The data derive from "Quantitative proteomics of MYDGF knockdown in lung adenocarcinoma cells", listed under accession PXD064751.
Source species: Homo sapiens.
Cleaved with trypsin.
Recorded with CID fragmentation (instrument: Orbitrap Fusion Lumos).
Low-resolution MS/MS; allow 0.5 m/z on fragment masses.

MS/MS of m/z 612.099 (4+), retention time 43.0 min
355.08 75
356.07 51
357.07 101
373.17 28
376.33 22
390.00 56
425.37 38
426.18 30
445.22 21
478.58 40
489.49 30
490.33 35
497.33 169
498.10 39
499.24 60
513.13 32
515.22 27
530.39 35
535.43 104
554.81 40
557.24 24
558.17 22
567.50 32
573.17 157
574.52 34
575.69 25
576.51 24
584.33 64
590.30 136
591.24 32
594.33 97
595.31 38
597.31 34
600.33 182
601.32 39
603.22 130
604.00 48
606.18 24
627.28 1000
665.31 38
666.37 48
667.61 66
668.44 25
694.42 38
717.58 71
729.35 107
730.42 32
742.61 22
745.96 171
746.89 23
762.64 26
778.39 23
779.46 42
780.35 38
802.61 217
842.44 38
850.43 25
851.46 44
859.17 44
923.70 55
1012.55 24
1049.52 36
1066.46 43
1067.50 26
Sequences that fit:
- (tmt)-HAAGVLAQEDLVGLLEPINTR (99%)
Formula: C105[13C]4H182N29[15N]O33
Intensity explained: 19%
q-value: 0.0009
Protein match: Putative hydroxypyruvate isomerase (HYI, Q5T013)
Residues: 135-155
Organism: Homo sapiens
Measured neutral mass: 2444.367 Da
Residues the ladder does not order: H1-V5, A7-V12, P17-R21
Peak annotations: y5 (600.33), y5 13C (601.32), b5 (665.31), y6 (729.35), y6 13C (730.42), b13^2+ (745.96), b6 (778.39), b14^2+ (802.61), y7 (842.44), y9 (1012.55)